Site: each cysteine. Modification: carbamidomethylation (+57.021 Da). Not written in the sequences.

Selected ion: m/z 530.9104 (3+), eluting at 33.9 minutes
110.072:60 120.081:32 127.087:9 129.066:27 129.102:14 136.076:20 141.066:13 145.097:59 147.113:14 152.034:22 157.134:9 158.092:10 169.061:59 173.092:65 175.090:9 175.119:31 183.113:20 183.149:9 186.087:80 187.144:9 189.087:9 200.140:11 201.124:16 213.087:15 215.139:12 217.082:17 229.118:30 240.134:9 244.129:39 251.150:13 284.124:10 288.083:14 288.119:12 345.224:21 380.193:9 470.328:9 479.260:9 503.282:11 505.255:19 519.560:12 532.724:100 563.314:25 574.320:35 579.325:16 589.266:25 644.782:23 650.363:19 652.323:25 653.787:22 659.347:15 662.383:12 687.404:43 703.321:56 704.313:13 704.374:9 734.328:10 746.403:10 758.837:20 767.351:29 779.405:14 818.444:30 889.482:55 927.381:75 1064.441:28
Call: GQVEIHCDFCGLR, 0.99
Mods: only the fixed ones
Theoretical neutral mass: 1589.7079 Da
Precursor error: +0.9 ppm
Intensity explained: 50%
Bond coverage: 10 of 12
Interpreted peaks: y1 (175.12), y3 (345.22), y4 (505.26), y5 (652.32), y6 (767.35), y7 (927.38), y8 (1064.44), y8^2 (532.72), y9^2 (589.27), y10^2 (653.79), y11^2 (703.32), b2 (186.09), y10-H2O^2 (644.78), y12-NH3^2 (758.84), b2-NH3 (169.06), a2 (158.09), internal VE-CO (201.12), internal VE (229.12), internal IH (251.15), internal EIH (380.19), internal VEIH (479.26), imm(H) (110.07), imm(F) (120.08)

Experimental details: The sample analysed here came from Cupriavidus necator H16. The study asks how the chemolithoautotroph Cupriavidus necator H16 allocates its proteome across growth conditions. Cells were grown in chemostats limited by fructose, formate, succinate or ammonium, with the dilution (growth) rate raised stepwise from 0.05 to 0.25 per hour. Steady-state proteomes were quantified label-free and used to constrain a resource balance analysis model. The proteins had been digested by trypsin. Precursors were fragmented using HCD; instrument: Q Exactive HF.